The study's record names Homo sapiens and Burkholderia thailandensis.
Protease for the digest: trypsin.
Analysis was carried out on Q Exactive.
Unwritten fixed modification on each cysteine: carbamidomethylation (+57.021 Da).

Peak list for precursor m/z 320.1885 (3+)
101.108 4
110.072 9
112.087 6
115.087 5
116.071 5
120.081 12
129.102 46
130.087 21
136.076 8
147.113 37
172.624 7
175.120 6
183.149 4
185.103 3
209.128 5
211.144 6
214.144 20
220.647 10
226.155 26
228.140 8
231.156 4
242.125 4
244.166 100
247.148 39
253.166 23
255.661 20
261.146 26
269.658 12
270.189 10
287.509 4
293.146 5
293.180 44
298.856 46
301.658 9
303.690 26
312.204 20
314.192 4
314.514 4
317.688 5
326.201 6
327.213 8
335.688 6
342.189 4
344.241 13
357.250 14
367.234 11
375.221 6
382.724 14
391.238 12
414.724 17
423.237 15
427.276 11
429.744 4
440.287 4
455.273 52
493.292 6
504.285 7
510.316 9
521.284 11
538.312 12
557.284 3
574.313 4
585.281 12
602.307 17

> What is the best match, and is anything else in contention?
IRGQM(ox)LPK
Estimated probability: 0.99

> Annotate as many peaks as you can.
ion	m/z
y2	244.166
b4	455.273
parent-CH4SO 3+	298.856
y1-H2O	129.102
y1	147.113
y2-H2O	226.155
b2-NH3	253.166
y1-NH3	130.087
y7-NH3 2+	414.724
b5	602.307
y7 2+	423.237
y3	357.250
b5-NH3	585.281
b5-CH4SO	538.312
y7-CH4SO 2+	391.238
a4	427.276
b2	270.189
b5 2+	301.658
b4 2+	228.140
b3	327.213
y4	504.285
immonium R-NH3	112.087
b5-NH3 2+	293.146
a5	574.313
immonium K	101.108
internal RGQ	342.189
parent-NH3 3+	314.514
y4-CH4SO	440.287

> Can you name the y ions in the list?
y1, y2, y3, y4 and y7.

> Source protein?
Small ribosomal subunit protein bS21B (rpsU2, Q2T7N1, Burkholderia thailandensis), residues 60 to 67.